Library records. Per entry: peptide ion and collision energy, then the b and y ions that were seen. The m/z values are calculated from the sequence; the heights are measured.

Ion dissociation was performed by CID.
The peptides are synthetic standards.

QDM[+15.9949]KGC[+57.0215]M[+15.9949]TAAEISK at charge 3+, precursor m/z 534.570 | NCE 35
1255.4752 = 1% <b11>
1126.4326 = 1% <b10>
1083.4810 = 1% <y10>
1055.3955 = 1% <b9>
1026.4595 = 1% <y9>
883.3107 = 1% <b7>
866.4288 = 15% <y8>
737.3228 = 24% <y13++>
736.2753 = 3% <b6>
728.2993 = 13% <b13++>
719.3934 = 92% <y7>
684.7833 = 4% <b12++>
679.8093 = 44% <y12++>
628.2412 = 10% <b11++>
618.3457 = 57% <y6>
606.2916 = 22% <y11++>
576.2446 = 5% <b5>
563.7199 = 1% <b10++>
547.3086 = 100% <y5>
542.2441 = 3% <y10++>
528.2014 = 2% <b9++>
519.2231 = 20% <b4>
513.7333 = 47% <y9++>
492.6828 = 13% <b8++>
476.2715 = 24% <y4>
442.1590 = 8% <b7++>
433.7180 = 31% <y8++>
391.1282 = 3% <b3>
360.2003 = 12% <y7++>
347.2289 = 33% <y3>
309.6765 = 3% <y6++>
288.6259 = 4% <b5++>
274.1579 = 1% <y5++>
260.1152 = 1% <b4++>
244.0928 = 3% <b2>
238.6394 = 1% <y4++>
234.1448 = 14% <y2>
147.1128 = 1% <y1>

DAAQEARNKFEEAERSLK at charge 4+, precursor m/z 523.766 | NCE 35
1131.5542 = 1% <b10>
1108.5634 = 1% <y9>
984.4857 = 1% <b9>
973.4717 = 1% <b17++>
961.4949 = 2% <y8>
917.9739 = 1% <y15++>
916.9297 = 2% <b16++>
873.4137 = 1% <b15++>
856.3907 = 2% <b8>
853.9446 = 6% <y14++>
832.4523 = 4% <y7>
795.3632 = 3% <b14++>
789.4233 = 6% <y13++>
753.9048 = 1% <y12++>
742.3478 = 2% <b7>
730.8419 = 1% <b13++>
703.4097 = 5% <y6>
695.3233 = 11% <b12++>
675.8542 = 7% <y11++>
635.9974 = 13% <y16+++>
632.3726 = 5% <y5>
630.8020 = 92% <b11++>
618.8328 = 6% <y10++>
612.3184 = 100% <y15+++>
586.2467 = 3% <b6>
566.2807 = 5% <b10++>
554.7853 = 46% <y9++>
530.5779 = 1% <b14+++>
515.2096 = 51% <b5>
503.3300 = 11% <y4>
492.7465 = 6% <b9++>
487.5637 = 2% <b13+++>
481.2511 = 8% <y8++>
450.9052 = 3% <y11+++>
428.6990 = 1% <b8++>
420.8704 = 1% <b11+++>
416.7298 = 9% <y7++>
412.8909 = 2% <y10+++>
386.1670 = 3% <b4>
377.8562 = 1% <b10+++>
371.6776 = 1% <b7++>
370.1926 = 2% <y9+++>
352.2085 = 24% <y6++>
347.2289 = 2% <y3>
321.1698 = 1% <y8+++>
316.6899 = 1% <y5++>
278.1556 = 1% <y7+++>
260.1969 = 1% <y2>
258.1085 = 11% <b3>
252.1686 = 4% <y4++>
235.1414 = 1% <y6+++>
211.4624 = 1% <y5+++>
187.0713 = 23% <b2>
174.1181 = 1% <y3++>
147.1128 = 1% <y1>

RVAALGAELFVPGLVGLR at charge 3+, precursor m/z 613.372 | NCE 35
1199.7147 = 1% <y11>
1127.6571 = 11% <b11>
1070.6721 = 1% <y10>
1028.5887 = 7% <b10>
957.5880 = 11% <y9>
881.5203 = 6% <b9>
841.5036 = 1% <y17++>
832.4984 = 3% <b17++>
810.5196 = 14% <y8>
775.9563 = 3% <b16++>
768.4363 = 9% <b8>
756.4509 = 1% <y15++>
747.4456 = 9% <b15++>
711.4512 = 95% <y7>
697.9114 = 10% <b14++>
664.3903 = 1% <y13++>
641.3693 = 1% <b13++>
639.3937 = 1% <b7>
600.3610 = 1% <y11++>
568.3566 = 1% <b6>
564.3322 = 100% <b11++>
557.3770 = 2% <y5>
535.8397 = 3% <y10++>
514.7980 = 40% <b10++>
511.3351 = 1% <b5>
479.2976 = 2% <y9++>
444.2929 = 7% <y4>
441.2638 = 12% <b9++>
405.7634 = 6% <y8++>
398.2510 = 1% <b4>
384.7218 = 2% <b8++>
356.2292 = 25% <y7++>
345.2245 = 5% <y3>
327.2139 = 1% <b3>
320.2005 = 1% <b7++>
288.2030 = 1% <y2>
279.1921 = 1% <y5++>
256.1768 = 1% <b2>
256.1712 = 1% <b5++>
175.1190 = 1% <y1>

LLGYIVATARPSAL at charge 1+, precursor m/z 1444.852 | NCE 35
1331.7682 = 74% <y13>
1313.7576 = 18% <b13>
1242.7205 = 15% <b12>
1218.6841 = 10% <y12>
1161.6626 = 5% <y11>
1155.6885 = 1% <b11>
1058.6357 = 100% <b10>
998.5993 = 15% <y10>
902.5346 = 9% <b9>
885.5153 = 40% <y9>
831.4974 = 10% <b8>
786.4468 = 21% <y8>
730.4498 = 16% <b7>
715.4097 = 23% <y7>
659.4127 = 17% <b6>
614.3621 = 23% <y6>
560.3442 = 11% <b5>
543.3250 = 9% <y5>
447.2602 = 8% <b4>

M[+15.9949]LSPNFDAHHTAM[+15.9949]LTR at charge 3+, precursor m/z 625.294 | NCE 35
1485.6250 = 1% <b13>
1168.5527 = 1% <y10>
1053.5259 = 1% <y9>
1029.4458 = 2% <b9>
982.4887 = 1% <y8>
892.3869 = 1% <b8>
863.9201 = 5% <y15++>
850.3820 = 1% <b15++>
845.4298 = 3% <y7>
821.3498 = 3% <b7>
807.3781 = 100% <y14++>
799.8582 = 5% <b14++>
763.8621 = 97% <y13++>
743.3161 = 1% <b13++>
715.3357 = 3% <y12++>
708.3709 = 3% <y6>
706.3229 = 1% <b6>
658.3142 = 3% <y11++>
634.2798 = 1% <b11++>
607.3232 = 24% <y5>
583.7560 = 3% <b10++>
559.2545 = 2% <b5>
536.2861 = 1% <y4>
527.2665 = 14% <y9++>
515.2266 = 4% <b9++>
491.7480 = 1% <y8++>
445.2115 = 4% <b4>
423.2185 = 2% <y7++>
389.2507 = 1% <y3>
354.6891 = 1% <y6++>
348.1588 = 8% <b3>
304.1653 = 6% <y5++>
276.1666 = 1% <y2>
268.6467 = 1% <y4++>
261.1267 = 17% <b2>
195.1290 = 1% <y3++>